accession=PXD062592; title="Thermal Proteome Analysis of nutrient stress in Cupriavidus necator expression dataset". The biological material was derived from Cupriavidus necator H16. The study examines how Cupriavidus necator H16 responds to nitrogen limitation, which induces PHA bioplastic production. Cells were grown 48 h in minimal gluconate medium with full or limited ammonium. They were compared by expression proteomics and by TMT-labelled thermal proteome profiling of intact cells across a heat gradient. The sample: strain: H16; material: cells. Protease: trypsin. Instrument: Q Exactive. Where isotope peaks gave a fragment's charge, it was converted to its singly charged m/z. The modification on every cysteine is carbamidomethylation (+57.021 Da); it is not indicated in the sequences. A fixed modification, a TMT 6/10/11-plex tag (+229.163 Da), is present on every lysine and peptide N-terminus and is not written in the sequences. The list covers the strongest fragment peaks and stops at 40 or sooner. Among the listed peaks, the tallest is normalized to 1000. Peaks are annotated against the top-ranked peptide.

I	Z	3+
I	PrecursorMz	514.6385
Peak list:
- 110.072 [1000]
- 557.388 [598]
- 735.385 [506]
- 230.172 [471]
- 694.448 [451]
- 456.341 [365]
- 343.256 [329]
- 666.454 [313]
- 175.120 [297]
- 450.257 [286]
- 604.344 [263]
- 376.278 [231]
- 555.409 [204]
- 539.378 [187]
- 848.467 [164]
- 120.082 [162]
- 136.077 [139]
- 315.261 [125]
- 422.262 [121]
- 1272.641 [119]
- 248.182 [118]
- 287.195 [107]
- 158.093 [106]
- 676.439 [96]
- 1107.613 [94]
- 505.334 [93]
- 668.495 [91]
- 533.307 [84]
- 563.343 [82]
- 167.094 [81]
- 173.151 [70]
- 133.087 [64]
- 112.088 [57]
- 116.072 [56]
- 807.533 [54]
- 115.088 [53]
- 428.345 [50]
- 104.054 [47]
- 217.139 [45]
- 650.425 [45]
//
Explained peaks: y1 175.120, y5 533.307, y6 604.344, y7 735.385, y8 848.467, b1 343.256, b2 456.341, b3 557.388, b4 694.448, b5 807.533, y1-17 158.093, b3-18 539.378, b4-18 676.439, a1 315.261, a2 428.345, a4 666.454, imm. M 104.054, imm. H 110.072, imm. R-17 112.088, whole tag 230.172
Call: LITHIMATSGLR
Reliability: 0.99
PTMs: only the fixed ones | Calculated monoisotopic mass: 1540.8962 Da | Cleavages seen: 8 of 11 | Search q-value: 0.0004 | Taxon: Cupriavidus necator